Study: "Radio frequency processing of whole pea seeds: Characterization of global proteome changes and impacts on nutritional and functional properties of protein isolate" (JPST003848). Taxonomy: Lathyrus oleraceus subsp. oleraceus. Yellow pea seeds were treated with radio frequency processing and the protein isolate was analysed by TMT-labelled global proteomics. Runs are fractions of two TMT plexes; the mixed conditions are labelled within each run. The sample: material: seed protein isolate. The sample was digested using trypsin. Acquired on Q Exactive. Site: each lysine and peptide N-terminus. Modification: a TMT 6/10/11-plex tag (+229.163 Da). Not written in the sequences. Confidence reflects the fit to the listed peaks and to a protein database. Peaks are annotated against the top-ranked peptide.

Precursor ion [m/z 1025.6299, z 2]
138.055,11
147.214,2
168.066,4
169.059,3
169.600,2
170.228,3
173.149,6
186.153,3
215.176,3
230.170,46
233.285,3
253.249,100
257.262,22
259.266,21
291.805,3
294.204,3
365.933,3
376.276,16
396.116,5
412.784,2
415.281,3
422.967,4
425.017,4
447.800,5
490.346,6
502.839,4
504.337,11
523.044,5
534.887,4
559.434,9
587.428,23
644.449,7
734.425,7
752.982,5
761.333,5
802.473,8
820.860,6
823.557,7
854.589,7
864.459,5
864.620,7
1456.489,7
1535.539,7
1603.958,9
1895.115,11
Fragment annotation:
y1+ 376.276
y3+ 504.337
y5+ 734.425
b1+ 587.428
b2+ 644.449
b4+ 854.589
b11+ 1603.958
b11++ 802.473
a1+ 559.434
cleaved tag 230.170
Proposed sequence: KGPLIVYSTEGAK
Confidence: 0.99
PTMs: only the fixed ones | Chemical formula: C86[13C]12H163N18[15N]3O25 | Calculated monoisotopic mass: 2049.2443 Da | Mass error: +0.5 ppm | Matched intensity: 32% | Bonds covered: 7 of 12